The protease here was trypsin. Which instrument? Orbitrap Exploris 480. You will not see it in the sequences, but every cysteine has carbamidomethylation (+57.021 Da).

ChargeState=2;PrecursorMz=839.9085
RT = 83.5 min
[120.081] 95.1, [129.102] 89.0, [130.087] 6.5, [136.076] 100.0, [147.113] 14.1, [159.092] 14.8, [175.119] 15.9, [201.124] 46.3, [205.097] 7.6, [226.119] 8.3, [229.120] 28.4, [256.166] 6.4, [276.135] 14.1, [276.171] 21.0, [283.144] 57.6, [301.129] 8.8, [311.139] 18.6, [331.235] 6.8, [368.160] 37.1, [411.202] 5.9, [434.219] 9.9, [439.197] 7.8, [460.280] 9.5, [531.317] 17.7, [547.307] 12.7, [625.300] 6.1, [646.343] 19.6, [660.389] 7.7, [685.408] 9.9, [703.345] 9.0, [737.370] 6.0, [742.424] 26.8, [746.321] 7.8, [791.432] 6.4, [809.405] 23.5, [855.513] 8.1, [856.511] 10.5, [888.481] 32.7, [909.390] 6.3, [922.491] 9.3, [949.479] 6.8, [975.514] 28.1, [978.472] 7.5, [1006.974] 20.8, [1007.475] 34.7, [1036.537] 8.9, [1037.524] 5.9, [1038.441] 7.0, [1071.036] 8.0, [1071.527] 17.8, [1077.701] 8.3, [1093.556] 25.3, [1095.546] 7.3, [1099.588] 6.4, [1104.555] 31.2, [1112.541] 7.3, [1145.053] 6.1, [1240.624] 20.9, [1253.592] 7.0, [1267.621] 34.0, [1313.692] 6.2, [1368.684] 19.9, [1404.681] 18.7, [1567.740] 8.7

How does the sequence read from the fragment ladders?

Charge 2+ and m/z 839.9085 put the neutral mass of the precursor at 1677.802 Da.

y ions, from the C-terminus, starting at water plus a proton (19.018):
y1 147.113: +128.095 = K
y3 331.235: +184.122 = a gap that fits A + L/I (order open)
y4 460.280: +129.045 = E
y5 531.317: +71.037 = A
y6 646.343: +115.026 = perhaps D
y7 809.405: +163.062 = Y
y8 922.491: +113.086 = L/I
y9 1036.537: +114.046 = N
y10 1093.556: +57.019 = G
y11 1240.624: +147.068 = F
y? 1368.684: +128.060 = a gap that fits Q, or A + G (order open)
Mass difference, last y ion to MH+: 310.13 = a gap that fits F + Y (order open)

b series read N-terminus first; origin at a proton (1.007):
b2 311.139: +310.132 = a gap that fits F + Y (order open)
b3 368.160: +57.021 = G
b4 439.197: +71.037 = A

Sequence with mass gaps: (310.132 Da)GAFGNLY(115.026 Da)AE(184.122 Da)K. Read L as L or I.

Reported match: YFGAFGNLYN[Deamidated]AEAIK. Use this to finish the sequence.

YF weighs 310.132, for the gap of 310.132.
N[Deamidated] weighs 115.027, for the gap of 115.026.
AI weighs 184.121, for the gap of 184.122.
Total: 1677.804 Da calculated, 1677.802 Da from the precursor.

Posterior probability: 0.99
Annotation: 147.113 = y1, 331.235 = y3, 460.280 = y4, 531.317 = y5, 646.343 = y6, 809.405 = y7, 922.491 = y8, 1036.537 = y9, 1093.556 = y10, 1240.624 = y11, 1368.684 = y13, 311.139 = b2, 368.160 = b3, 439.197 = b4, 129.102 = y1-H2O, 130.087 = y1-NH3, 283.144 = a2, 411.202 = a4, 205.097 = int FG, 276.135 = int FGA, 120.081 = Imm-F, 136.076 = Imm-Y